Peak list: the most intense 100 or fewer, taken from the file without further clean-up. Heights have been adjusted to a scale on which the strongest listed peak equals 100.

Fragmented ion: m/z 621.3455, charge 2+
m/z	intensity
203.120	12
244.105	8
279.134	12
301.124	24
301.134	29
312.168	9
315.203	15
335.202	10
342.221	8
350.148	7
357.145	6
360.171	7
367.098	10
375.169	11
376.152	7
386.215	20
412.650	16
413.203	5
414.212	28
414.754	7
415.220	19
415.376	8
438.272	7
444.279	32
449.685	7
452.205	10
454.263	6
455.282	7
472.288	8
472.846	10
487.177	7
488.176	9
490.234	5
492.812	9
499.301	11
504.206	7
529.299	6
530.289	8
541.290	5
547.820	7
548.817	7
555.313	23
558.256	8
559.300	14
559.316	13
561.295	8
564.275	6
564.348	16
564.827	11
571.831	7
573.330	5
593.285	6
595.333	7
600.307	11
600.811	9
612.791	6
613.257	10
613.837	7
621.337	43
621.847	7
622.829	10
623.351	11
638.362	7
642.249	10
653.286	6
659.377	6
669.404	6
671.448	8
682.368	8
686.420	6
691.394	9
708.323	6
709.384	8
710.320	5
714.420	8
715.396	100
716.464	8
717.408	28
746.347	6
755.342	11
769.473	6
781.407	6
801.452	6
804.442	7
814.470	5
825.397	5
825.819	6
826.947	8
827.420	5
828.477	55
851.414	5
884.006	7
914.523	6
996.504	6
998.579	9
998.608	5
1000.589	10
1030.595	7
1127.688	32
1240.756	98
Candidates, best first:
1. GWGILGVDPISK - 99%
PTMs: none
Calculated mass: 1240.6816 Da
Precursor error: -4.1 ppm
Share of listed intensity explained: 25%
Cleavages seen: 6 of 11
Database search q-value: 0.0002
Protein match: Superoxide dismutase (Amuc_1592, B2ULM5)
Location: 138-149
Organism: Akkermansia muciniphila
Order not fixed by the main ion series: G1-W2, G6-V7, P9-K12
What each peak is: {"444.279": "y4", "559.316": "y5", "715.396": "y7", "828.477": "y8", "998.579": "y10", "244.105": "b2", "301.134": "b3", "414.212": "b4", "541.290": "y5-18", "386.215": "a4", "413.203": "int(DPIS)"}

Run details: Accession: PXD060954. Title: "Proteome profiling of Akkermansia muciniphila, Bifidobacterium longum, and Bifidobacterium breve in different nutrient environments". The biological source of the sample is Akkermansia muciniphila ATCC BAA-835. The sample: strain: ATCC BAA-835; treatment: monoculture; medium: BHI base medium; material: cell pellet; time: 24 h. Digest: trypsin. Source instrument: timsTOF Pro.